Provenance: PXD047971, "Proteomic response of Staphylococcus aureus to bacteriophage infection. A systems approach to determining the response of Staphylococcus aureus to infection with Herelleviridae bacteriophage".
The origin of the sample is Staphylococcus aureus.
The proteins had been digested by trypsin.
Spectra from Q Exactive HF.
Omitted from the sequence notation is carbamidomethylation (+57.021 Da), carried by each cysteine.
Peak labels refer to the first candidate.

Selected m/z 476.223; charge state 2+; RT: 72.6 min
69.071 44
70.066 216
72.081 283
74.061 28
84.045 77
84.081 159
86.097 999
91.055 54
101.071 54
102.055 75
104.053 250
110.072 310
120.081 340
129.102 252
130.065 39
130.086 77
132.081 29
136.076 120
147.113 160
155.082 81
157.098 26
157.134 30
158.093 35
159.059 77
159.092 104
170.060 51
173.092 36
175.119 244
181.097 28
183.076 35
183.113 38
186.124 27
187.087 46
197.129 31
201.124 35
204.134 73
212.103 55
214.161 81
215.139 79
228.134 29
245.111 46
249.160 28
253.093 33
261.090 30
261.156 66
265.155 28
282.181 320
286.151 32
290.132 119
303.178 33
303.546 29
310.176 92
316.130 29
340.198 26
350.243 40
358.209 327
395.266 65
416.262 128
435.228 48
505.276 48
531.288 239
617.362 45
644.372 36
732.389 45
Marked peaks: 147.11 [y1] | 204.13 [y2] | 261.16 [y3] | 358.21 [y4] | 505.28 [y5] | 129.10 [y1-H2O] | 130.09 [y1-NH3] | 186.12 [y2-H2O] | 340.20 [y4-H2O] | 290.13 [a2] | 212.10 [internal PGG] | 70.07 [imm P] | 84.05 [imm E-H2O] | 84.08 [imm K-NH3] | 102.06 [imm E] | 104.05 [imm M] | 120.08 [imm F] | 159.09 [imm W]
Sequence: MWEFPGGK
Confidence in the match: 0.85
Runners-up: none of these 0.15
Modifications: none
Calculated monoisotopic mass: 950.4320 Da
Matched intensity: 36%
Residues the ladder does not order: M1-E3